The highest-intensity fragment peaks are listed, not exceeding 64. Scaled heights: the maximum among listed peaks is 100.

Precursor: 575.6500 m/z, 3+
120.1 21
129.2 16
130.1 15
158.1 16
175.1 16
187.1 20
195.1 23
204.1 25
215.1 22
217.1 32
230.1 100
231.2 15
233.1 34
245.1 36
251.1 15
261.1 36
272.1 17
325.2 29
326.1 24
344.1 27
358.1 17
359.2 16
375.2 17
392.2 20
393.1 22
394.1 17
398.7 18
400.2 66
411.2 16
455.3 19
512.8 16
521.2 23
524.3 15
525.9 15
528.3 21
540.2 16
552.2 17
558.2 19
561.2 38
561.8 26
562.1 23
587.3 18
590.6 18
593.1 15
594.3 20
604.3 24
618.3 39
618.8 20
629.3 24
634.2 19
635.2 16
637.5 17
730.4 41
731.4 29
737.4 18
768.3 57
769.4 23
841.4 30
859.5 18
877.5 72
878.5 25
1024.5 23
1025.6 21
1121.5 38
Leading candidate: TQLFNPFFTTKPVGK
Estimated probability: 0.99
PTMs: none; Chemical formula: C83H125N19O21; Calculated monoisotopic mass: 1723.9297 Da; Mass error: -0.9 ppm; Bonds covered: 10 of 14; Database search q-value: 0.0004; Taxon: Trichodesmium erythraeum; Observed mass: 1723.928 Da; Residues whose order the peaks leave open: T1-Q2, L3-F4, P12-V13, G14-K15
Annotated peaks:
120.1 21 Imm-F
129.2 16 ?
130.1 15 ?
158.1 16 ?
175.1 16 ?
187.1 20 y2-NH3
195.1 23 ?
204.1 25 y2
215.1 22 ?
217.1 32 ?
230.1 100 b2
231.2 15 ?
233.1 34 ?
245.1 36 ?
251.1 15 ?
261.1 36 ?
272.1 17 ?
325.2 29 b3-H2O
326.1 24 ?
344.1 27 ?
358.1 17 ?
359.2 16 ?
375.2 17 ?
392.2 20 ?
393.1 22 ?
394.1 17 ?
398.7 18 ?
400.2 66 y4
411.2 16 ?
455.3 19 ?
512.8 16 y9++
521.2 23 ?
524.3 15 ?
525.9 15 ?
528.3 21 y5
540.2 16 ?
552.2 17 ?
558.2 19 ?
561.2 38 y10++
561.8 26 ?
562.1 23 ?
587.3 18 b5-NH3
590.6 18 ?
593.1 15 ?
594.3 20 ?
604.3 24 b5
618.3 39 y11++
618.8 20 ?
629.3 24 y6
634.2 19 ?
635.2 16 ?
637.5 17 ?
730.4 41 y7
731.4 29 ?
737.4 18 ?
768.3 57 ?
769.4 23 ?
841.4 30 ?
859.5 18 y8-H2O
877.5 72 y8
878.5 25 y8 isotope
1024.5 23 y9
1025.6 21 ?
1121.5 38 y10

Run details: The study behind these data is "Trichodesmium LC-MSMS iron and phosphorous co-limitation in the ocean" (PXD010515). In terms of species, the sample is from Trichodesmium erythraeum IMS101. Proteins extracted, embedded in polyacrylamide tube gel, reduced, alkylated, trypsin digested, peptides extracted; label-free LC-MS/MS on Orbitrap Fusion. Enzyme: trypsin. The measurements were made on Orbitrap Fusion. Low-resolution MS/MS; allow 0.5 m/z on fragment masses.